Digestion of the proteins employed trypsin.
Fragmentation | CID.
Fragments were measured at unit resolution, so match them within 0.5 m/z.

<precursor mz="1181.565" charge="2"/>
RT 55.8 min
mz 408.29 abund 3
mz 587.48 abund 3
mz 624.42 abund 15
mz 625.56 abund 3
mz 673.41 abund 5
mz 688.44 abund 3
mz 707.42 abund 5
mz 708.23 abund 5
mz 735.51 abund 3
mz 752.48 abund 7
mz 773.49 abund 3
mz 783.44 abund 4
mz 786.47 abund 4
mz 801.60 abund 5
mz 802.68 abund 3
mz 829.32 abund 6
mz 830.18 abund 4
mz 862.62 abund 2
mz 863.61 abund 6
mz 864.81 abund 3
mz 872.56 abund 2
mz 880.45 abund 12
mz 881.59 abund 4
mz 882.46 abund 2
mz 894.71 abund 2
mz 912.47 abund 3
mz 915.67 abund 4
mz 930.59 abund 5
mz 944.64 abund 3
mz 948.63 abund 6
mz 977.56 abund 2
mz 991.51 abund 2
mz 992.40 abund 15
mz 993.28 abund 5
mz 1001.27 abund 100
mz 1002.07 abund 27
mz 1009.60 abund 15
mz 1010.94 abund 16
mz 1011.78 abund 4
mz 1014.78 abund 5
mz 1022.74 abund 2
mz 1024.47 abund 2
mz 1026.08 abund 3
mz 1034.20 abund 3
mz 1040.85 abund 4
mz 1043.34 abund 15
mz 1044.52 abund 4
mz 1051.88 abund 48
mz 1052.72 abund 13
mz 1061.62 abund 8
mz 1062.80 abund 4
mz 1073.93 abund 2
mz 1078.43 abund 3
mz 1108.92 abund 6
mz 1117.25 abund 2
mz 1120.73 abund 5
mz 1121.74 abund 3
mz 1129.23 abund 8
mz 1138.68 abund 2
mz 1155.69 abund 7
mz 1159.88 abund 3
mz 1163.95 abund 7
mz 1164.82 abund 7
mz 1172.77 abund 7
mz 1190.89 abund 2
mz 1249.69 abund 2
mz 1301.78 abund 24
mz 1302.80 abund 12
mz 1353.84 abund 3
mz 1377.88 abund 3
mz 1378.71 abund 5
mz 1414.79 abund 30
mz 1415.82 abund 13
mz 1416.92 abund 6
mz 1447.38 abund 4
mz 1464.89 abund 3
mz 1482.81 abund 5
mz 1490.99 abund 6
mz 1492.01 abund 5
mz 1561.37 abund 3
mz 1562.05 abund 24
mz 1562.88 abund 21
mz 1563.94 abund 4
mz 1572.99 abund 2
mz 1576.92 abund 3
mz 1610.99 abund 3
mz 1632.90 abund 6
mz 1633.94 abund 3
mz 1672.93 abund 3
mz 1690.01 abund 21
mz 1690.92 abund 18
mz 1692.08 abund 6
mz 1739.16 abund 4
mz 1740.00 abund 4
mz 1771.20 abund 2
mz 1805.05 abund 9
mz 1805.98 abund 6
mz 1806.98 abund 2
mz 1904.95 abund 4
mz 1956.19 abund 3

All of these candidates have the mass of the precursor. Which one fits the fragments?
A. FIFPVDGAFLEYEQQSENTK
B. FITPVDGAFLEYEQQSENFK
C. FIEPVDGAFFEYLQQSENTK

Answer: B

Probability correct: 99%
Identified fragments:
* 1001.27 = y17(2+)
* 1051.88 = y18(2+)
* 1414.79 = y11
* 1301.78 = y10
* 1562.05 = y12
* 1562.88 = y12+i
* 1690.01 = y14
* 1690.92 = y14+i
* 624.42 = y5
* 1009.60 = y8
* 992.40 = y17-H2O(2+) or y8-NH3
* 1415.82 = y11+i
* 880.45 = y7
* 1302.80 = y10+i
* 1805.05 = y15
* 1061.62 = b10
* 752.48 = y6
* 1155.69 = y9-NH3
* 1805.98 = y15+i
* 948.63 = b9
* 1632.90 = y13
* 863.61 = y7-NH3
* 930.59 = b9-H2O
* 801.60 = b8
* 1482.81 = b13
* 673.41 = b6
* 783.44 = b8-H2O
* 881.59 = y7+i
* 1062.80 = b10+i
* 1633.94 = y13+i
* 1610.99 = b14
* 625.56 = y5+i
* 802.68 = b8+i
* 408.29 = y3
* 1464.89 = b13-H2O
* 735.51 = y6-NH3
* 1672.93 = y14-NH3
* 1353.84 = b12
* 773.49 = a8
* 862.62 = y7-H2O
* 991.51 = y8-H2O
* 1190.89 = b11